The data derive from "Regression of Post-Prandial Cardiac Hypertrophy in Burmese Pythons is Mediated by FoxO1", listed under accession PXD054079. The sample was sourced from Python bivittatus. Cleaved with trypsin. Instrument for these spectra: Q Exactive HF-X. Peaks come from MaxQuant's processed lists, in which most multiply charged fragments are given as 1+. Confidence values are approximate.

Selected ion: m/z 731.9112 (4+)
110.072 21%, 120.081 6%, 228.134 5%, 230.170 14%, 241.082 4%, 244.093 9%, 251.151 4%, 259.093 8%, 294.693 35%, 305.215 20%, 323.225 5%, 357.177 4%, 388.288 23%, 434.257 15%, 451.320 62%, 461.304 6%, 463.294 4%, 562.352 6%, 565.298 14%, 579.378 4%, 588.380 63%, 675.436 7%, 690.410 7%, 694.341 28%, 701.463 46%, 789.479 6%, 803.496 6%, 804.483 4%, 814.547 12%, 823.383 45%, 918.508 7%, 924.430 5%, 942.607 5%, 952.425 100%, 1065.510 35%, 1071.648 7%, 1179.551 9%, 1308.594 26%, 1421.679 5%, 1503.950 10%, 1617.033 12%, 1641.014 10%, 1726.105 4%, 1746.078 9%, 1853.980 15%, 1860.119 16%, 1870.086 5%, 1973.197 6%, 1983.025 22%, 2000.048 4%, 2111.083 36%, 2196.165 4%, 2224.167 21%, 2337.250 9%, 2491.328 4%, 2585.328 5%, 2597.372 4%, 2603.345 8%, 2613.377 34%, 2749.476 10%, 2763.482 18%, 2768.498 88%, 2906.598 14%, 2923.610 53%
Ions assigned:
110.072 H immonium
228.134 internal IN
241.082 internal EE-H2O
244.093 internal NE
251.151 internal LH
259.093 internal EE
294.693 y2^2+
305.215 cleaved tag
357.177 internal EIN
434.257 b1
451.320 y1
463.294 y5-NH3^2+
562.352 internal K(tmtpro)E
565.298 b2
588.380 y2
675.436 internal ELK(tmtpro)
690.410 internal K(tmtpro)EQ
694.341 b3
701.463 y3
789.479 internal NELK(tmtpro)
803.496 internal LK(tmtpro)EQ
804.483 internal ELK(tmtpro)E
814.547 y4
823.383 b4
924.430 a5
942.607 y5
952.425 b5
1065.510 b6
1071.648 y6
1179.551 b7
1308.594 b8
1421.679 b9
1503.950 y7
1617.033 y8
1746.078 y9
1853.980 b10
1860.119 y10
1973.197 y11
1983.025 b11
2111.083 b12
2196.165 a13
2224.167 b13
2337.250 b14
Proposed peptide: (tmtpro)-EMEEEINELK(tmtpro)EQILHK(tmtpro)
Conf.: 99%
PTMs: a TMTpro tag on the N-terminus, a TMTpro tag on K10 and a TMTpro tag on K16; Molecular formula: C110[13C]21H217N25[15N]6O40S; Calculated monoisotopic mass: 2923.6146 Da; Mass error: +0.4 ppm; Matched intensity: 71%; Protein match: Ankycorbin isoform X1 (RAI14, A0A9F2WDZ8); Protein positions: 750-765; Organism: Python bivittatus; Neutral mass: 2923.616 Da